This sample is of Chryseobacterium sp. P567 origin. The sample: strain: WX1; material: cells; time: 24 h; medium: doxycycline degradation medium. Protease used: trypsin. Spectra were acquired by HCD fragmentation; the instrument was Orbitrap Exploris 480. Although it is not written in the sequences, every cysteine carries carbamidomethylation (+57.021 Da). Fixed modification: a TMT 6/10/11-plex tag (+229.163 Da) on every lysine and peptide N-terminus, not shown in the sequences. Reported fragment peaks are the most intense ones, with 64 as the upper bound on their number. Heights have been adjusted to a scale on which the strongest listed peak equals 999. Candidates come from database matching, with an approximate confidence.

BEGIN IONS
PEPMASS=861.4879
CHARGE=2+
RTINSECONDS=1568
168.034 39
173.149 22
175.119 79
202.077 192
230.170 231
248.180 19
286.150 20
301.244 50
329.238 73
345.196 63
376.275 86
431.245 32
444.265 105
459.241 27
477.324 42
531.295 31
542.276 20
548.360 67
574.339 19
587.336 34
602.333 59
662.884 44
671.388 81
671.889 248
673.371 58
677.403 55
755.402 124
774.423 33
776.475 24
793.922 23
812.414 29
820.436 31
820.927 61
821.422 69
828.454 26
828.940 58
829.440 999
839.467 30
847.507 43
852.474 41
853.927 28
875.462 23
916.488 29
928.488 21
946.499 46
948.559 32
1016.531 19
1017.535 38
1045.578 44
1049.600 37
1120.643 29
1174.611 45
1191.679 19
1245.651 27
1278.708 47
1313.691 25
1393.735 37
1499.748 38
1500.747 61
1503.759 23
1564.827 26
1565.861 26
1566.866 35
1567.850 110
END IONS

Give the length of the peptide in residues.
The peptide has 13 residues.

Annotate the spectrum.
376.275 is y1 +K | 477.324 is y2 +T | 548.360 is y3 +A | 677.403 is y4 +E | 776.475 is y5 +V | 847.507 is y6 +A | 948.559 is y7 +T | 1049.600 is y8 +T | 1120.643 is y9 +A | 1191.679 is y10 +A | 1278.708 is y11 +S | 1393.735 is y12 +D | 329.238 is b1 +V | 444.265 is b2 +D | 531.295 is b3 +S | 602.333 is b4 +A | 673.371 is b5 +A | 774.423 is b6 +T | 875.462 is b7 +T | 946.499 is b8 +A | 1045.578 is b9 +V | 1174.611 is b10 +E | 1245.651 is b11 +A | 587.336 is y10-H2O^2 | 928.488 is b8-H2O | 301.244 is a1 | 574.339 is a4 | 852.474 is precursor-H2O^2 | 230.170 is cleaved tag

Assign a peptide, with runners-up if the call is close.
VDSAATTAVEATK
Confidence: 99%

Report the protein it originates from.
Uncharacterized protein (EU348_12455, A0A411DNT3, Chryseobacterium indologenes), residues 52 to 64.

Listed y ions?
y1, y2, y3, y4, y5, y6, y7, y8, y9, y10, y11 and y12.

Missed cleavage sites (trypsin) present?
None present.

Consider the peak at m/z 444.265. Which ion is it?
The peak at m/z 444.265 comes from b2, that is, the first 2 residues (VD), charge 1+.